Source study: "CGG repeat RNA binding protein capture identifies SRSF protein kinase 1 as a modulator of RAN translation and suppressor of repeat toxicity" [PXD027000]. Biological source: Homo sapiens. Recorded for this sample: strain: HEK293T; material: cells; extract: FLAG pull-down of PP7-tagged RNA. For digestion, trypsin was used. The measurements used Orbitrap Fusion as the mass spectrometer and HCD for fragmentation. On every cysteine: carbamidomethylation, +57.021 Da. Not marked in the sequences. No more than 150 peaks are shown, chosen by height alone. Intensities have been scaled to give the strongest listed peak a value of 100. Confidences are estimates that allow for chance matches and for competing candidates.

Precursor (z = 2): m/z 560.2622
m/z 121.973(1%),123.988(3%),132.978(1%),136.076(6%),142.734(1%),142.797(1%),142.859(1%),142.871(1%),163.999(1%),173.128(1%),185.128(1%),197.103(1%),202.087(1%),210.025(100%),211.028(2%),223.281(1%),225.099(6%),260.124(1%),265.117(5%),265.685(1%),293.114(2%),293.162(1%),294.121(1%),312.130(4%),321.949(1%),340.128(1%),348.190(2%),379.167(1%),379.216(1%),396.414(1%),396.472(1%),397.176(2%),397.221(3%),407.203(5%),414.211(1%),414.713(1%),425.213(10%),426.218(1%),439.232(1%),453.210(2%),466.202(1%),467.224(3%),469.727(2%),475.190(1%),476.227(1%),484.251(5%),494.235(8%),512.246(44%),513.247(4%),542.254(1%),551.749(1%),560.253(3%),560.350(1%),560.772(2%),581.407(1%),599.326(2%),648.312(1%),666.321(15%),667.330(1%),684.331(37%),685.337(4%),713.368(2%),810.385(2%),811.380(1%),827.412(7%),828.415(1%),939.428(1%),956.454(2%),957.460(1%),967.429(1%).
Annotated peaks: immonium Y (136.076), y1 (185.128), a2 (265.117), b2 (293.114), y2 (348.190), y6(2+) (414.211), y6(2+) isotope (414.713), y7-H2O(2+) (469.727), prec-NH3(2+) (551.749), y4 (599.326), y5 (713.368), y6-NH3 (810.385), y6 (827.412), y6 isotope (828.415), y7-NH3 (939.428), y7 (956.454), y7 isotope (957.460)
Proposed peptide: YENNDK[+8.0142]YR[+10.0083] (prob. 0.90)
Mass error: -1.2 ppm | Matched intensity: 12% | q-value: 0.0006 | Protein match: Nuclear speckle splicing regulatory protein 1 (NSRP1, Q9H0G5) | Protein positions: 428-435 | Protein's organism: Homo sapiens